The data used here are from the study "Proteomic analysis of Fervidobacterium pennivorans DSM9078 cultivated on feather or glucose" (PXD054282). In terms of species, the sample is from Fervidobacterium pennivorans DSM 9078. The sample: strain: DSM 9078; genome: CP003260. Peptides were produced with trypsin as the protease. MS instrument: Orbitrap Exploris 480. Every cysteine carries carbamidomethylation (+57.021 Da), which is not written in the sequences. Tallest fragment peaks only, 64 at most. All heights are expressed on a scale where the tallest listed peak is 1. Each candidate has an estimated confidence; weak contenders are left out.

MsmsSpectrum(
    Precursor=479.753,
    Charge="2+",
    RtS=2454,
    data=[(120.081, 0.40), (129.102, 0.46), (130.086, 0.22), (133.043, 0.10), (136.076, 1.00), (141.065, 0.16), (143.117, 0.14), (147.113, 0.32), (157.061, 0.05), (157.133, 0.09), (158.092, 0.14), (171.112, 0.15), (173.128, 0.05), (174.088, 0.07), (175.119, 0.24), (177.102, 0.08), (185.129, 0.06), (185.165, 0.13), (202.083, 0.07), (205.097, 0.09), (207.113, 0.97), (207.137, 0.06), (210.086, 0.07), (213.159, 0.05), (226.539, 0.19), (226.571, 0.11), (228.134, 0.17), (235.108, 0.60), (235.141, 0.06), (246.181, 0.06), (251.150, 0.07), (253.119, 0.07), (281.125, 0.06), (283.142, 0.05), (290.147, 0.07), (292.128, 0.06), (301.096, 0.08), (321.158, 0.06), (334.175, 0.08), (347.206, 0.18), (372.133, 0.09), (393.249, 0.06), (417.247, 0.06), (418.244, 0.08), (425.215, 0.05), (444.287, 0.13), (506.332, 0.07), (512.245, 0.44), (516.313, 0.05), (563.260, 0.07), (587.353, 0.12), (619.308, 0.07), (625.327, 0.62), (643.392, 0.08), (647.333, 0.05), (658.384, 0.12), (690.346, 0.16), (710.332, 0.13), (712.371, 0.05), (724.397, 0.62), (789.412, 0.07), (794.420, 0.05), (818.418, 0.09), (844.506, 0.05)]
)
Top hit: AYVLSSYR
Confidence: 99%
Bonds covered: 5 of 7
Protein: Response regulator containing a CheY-like receiver domain and an HD-GYP domain (Ferpe_1882, H9UEI8)
Protein positions: 251-258
Species: Fervidobacterium pennivorans
Order not fixed by the main ion series: A1-Y2, S6-Y7
What each peak is:
136.08,imm. Y
207.11,a2
724.40,y6
625.33,y5
235.11,b2
512.25,y4
175.12,y1
158.09,y1-NH3
185.17,VL-CO internal
334.18,b3
321.16,y2-NH3
425.22,y3
213.16,VL internal